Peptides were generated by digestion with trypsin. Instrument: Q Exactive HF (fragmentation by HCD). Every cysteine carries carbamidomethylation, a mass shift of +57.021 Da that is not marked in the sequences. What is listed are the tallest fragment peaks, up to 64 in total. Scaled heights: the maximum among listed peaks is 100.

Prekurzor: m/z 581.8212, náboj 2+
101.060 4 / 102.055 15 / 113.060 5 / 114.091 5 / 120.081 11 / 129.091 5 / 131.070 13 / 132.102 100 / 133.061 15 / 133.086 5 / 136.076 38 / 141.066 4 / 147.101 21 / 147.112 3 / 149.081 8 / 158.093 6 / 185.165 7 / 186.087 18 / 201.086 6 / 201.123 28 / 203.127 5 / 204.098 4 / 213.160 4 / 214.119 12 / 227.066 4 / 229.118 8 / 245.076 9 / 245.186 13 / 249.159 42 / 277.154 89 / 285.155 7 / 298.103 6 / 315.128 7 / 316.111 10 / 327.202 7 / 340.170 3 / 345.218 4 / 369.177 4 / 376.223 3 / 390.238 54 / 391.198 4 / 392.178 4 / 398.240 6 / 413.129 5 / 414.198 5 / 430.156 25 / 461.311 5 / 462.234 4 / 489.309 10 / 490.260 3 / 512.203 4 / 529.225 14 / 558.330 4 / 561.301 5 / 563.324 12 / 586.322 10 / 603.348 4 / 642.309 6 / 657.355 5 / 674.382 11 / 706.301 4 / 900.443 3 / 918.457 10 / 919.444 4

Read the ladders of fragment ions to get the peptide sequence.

The 2+ precursor ion, m/z 581.8212, has neutral mass 1161.628 Da.

b-ion ladder, read starting at the N-terminus, from a single proton (1.007):
b2 277.154: +276.147 = possibly L/I + Y (order not shown)
b3 390.238: +113.084 = L/I
b4 489.309: +99.071 = V
b5 603.348: +114.039 = N
b6 674.382: +71.034 = A
b8 918.457: +244.075 = possibly D + E, or M(+15.99) + P (order not shown)
The whole peptide (MH+ - H2O) lies 226.17 above the last b ion, matching a gap consistent with L/I + L/I

So far the sequence reads [gap 276.147]LVNA[gap 244.075][gap 226.17], with masses in place of the unread parts. L is written for L/I.

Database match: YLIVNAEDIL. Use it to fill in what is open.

Gap 276.147 -> YL (276.147)
Gap 244.075 -> ED (244.070)
Gap 226.17 -> IL (226.168)
Calculated mass 1161.628 Da; observed 1161.628 Da.

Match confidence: 0.99
Peak labels: immonium E at 102.055, y1-H2O at 114.091, y1 at 132.102, immonium Y at 136.076, internal NA-CO at 158.093, internal IV-CO at 185.165, internal NA at 186.087, internal AE at 201.086, internal DI-CO at 201.123, internal IV at 213.160, internal VN at 214.119, internal ED-H2O at 227.066, internal DI at 229.118, internal ED at 245.076, y2 at 245.186, a2 at 249.159, b2 at 277.154, internal VNA at 285.155, internal AED-H2O at 298.103, internal NAE at 315.128, internal AED at 316.111, internal IVN at 327.202, b3 at 390.238, internal IVNA at 398.240, internal VNAE at 414.198, internal NAED at 430.156, a4 at 461.311, b4 at 489.309, b5-NH3 at 586.322, b5 at 603.348, b6-NH3 at 657.355, b6 at 674.382, b8-H2O at 900.443, b8 at 918.457